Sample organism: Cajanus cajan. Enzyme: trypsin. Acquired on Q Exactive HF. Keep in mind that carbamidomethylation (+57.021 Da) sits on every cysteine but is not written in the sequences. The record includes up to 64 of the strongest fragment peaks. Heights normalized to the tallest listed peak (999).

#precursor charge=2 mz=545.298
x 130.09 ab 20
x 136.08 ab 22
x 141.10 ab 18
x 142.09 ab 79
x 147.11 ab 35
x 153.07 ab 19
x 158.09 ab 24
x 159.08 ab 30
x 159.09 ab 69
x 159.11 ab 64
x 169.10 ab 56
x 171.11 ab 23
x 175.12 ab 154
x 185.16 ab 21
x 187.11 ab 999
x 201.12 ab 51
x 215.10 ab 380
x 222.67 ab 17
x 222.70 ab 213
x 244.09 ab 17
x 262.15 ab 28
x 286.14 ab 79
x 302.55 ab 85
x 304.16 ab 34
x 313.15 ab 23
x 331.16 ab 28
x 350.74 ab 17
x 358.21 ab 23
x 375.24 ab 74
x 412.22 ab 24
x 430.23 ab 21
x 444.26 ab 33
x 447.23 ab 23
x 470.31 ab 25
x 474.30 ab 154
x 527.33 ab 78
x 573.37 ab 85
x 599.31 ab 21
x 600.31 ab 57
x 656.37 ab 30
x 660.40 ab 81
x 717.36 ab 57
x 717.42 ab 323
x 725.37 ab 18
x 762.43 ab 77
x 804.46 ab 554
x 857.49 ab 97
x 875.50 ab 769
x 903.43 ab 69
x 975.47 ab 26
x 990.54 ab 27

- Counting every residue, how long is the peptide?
  11 residues long.

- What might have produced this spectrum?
  DVASGSVVISR, confident

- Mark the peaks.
  187.11 → a_2
875.50 → y_9
804.46 → y_8
215.10 → b_2
717.42 → y_7
175.12 → y_1
474.30 → y_4
857.49 → y_9-H2O
573.37 → y_5
660.40 → y_6
286.14 → b_3
375.24 → y_3
201.12 → internal-IS
159.08 → internal-AS
331.16 → internal-SGSV
262.15 → y_2
158.09 → y_1-NH3
358.21 → y_3-NH3
171.11 → internal-VA

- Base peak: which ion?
  m/z 187.11 is due to a_2, that is, the first 2 residues (DV), charge 1+, minus CO.

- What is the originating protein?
  proline--tRNA ligase (KK1_016465, A0A151T4I9), residues 417 to 427.